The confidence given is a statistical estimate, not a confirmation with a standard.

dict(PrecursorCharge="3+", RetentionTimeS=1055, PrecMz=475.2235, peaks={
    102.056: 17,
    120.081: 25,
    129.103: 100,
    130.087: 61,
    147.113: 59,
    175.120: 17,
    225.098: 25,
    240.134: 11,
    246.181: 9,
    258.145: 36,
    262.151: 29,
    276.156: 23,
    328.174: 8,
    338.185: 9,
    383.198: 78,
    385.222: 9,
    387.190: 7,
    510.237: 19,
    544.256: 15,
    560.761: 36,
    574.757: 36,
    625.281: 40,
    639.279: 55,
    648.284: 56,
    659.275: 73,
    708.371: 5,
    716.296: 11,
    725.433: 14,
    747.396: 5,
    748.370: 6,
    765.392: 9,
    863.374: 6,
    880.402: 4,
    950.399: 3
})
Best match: GNRESDGFREEK [high, 99%]
Modified residues: none; Molecular formula: C57H90N20O23; Theoretical neutral mass: 1422.6488 Da; Precursor error: -0.1 ppm; Explained intensity: 69%; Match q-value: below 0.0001; Species: Mus musculus; Measured neutral mass: 1422.649 Da; Residues whose order the peaks leave open: G1-R3, E4-D6
Marked peaks:
| m/z | ion |
|---|---|
| 147.113 | y1 |
| 276.156 | y2 |
| 708.371 | y5 |
| 765.392 | y6 |
| 383.198 | y6++ |
| 328.174 | b3 |
| 659.275 | b6 |
| 716.296 | b7 |
| 863.374 | b8 |
| 510.237 | b9++ |
| 574.757 | b10++ |
| 639.279 | b11++ |
| 129.103 | y1-H2O |
| 130.087 | y1-NH3 |
| 258.145 | y2-H2O |
| 387.190 | y3-H2O |
| 748.370 | y6-NH3 |
| 102.056 | immonium E |
| 120.081 | immonium F |

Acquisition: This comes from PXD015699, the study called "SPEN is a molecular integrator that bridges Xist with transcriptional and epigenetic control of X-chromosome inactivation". Biological source: Mus musculus. Sample details: material: nuclear extract; extract: GFP-trap immunoprecipitate. Peptides were generated by digestion with trypsin. Instrument used: Q Exactive HF-X. Fragmentation used: HCD.